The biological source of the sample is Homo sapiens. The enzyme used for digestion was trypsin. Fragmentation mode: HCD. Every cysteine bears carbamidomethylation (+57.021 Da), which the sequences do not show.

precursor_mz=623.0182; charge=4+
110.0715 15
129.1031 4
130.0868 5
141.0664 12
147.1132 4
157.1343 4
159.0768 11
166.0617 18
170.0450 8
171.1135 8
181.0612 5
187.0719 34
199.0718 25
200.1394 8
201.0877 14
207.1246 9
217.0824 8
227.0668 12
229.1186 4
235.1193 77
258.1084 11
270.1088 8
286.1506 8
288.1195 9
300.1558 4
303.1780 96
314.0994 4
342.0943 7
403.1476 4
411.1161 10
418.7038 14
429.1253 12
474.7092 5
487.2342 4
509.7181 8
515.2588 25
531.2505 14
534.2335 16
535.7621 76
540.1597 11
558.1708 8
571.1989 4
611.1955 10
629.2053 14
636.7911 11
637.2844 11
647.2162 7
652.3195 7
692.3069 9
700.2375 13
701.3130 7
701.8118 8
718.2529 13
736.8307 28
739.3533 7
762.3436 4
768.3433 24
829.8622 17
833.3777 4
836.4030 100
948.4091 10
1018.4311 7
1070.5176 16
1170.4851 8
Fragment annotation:
836.40 → y7
303.18 → y2
235.12 → int(PH)
535.76 → y9^2
187.07 → int(GE)
736.83 → y13^2
515.26 → y4
829.86 → y15^2
1070.52 → y9
534.23 → int(PSHPD)
110.07 → imm H
418.70 → y7^2
629.21 → b6-18
201.09 → int(EA)
700.24 → b7-18
718.25 → b7
227.07 → b2-18
429.13 → b4-18
636.79 → y11^2
258.11 → int(GEA)
159.08 → int(GE-28)
288.12 → int(SEA)
207.12 → int(PH-28)
692.31 → y12-18^2
558.17 → b5-18
171.11 → int(LG)
286.15 → y2-17
701.81 → y12^2 isotope
217.08 → a2
270.11 → int(SEA-18)
342.09 → b3-18
647.22 → b6
652.32 → y5
701.31 → y12^2
739.35 → y6
300.16 → int(LGE)
403.15 → int(DSEA)
487.23 → y8^2
Proposed sequence: EDDSEAALGEAESDPHPSHPDQR
Chance of being right: 99%
Modifications: none
Chemical formula: C100H149N31O44
Theoretical neutral mass: 2488.0375 Da
Precursor mass error: +2.5 ppm
Cleavages seen: 13 of 22
From protein: Protein phosphatase 1 regulatory subunit 15A (PPP1R15A, O75807)
Species: Homo sapiens
Residues whose order the peaks leave open: E1-A6, G9-E10, S13-D14, P20-D21, Q22-R23